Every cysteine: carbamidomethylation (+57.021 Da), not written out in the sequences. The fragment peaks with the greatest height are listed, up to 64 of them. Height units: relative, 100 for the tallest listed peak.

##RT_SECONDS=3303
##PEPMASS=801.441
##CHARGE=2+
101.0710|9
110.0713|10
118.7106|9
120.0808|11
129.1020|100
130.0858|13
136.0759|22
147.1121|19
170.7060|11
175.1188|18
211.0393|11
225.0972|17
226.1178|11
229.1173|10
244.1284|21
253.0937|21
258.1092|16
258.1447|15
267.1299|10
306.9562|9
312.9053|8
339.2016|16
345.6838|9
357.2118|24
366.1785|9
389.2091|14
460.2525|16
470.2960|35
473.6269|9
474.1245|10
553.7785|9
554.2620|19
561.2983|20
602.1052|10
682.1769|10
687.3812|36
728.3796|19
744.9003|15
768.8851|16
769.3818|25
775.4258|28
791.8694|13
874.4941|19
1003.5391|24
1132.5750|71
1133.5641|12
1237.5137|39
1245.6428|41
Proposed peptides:
1. IDKIEEVTLTANQK [99%]
Modifications: none; Explained intensity: 56%; Order not fixed by the main ion series: T8-L9, N12-Q13
Fragment matches:
m/z 129.10: y1-H2O
m/z 1132.58: y10
m/z 687.38: y12²⁺
m/z 470.30: b4
m/z 775.43: y7
m/z 357.21: b3
m/z 1003.54: y9
m/z 244.13: internal DK
m/z 561.30: y5
m/z 874.49: y8
m/z 728.38: b6
m/z 147.11: y1
m/z 339.20: b3-H2O
m/z 460.25: y4
m/z 744.90: y13²⁺
m/z 258.14: y2-NH3
m/z 389.21: y3
m/z 130.09: y1-NH3
m/z 229.12: b2
m/z 101.07: imm Q

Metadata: Organism: Marchantia polymorpha. Recorded for this sample: run type: fraction series; material: thallus with rhizoids; pooled conditions: Tak-1, Tak-2, Mpfer-1, Mpmri-1; extract: strong cation exchange fractionation; fraction: SCX fraction 6. Protease used: trypsin. MS2 spectra: HCD, acquired on Q Exactive Plus.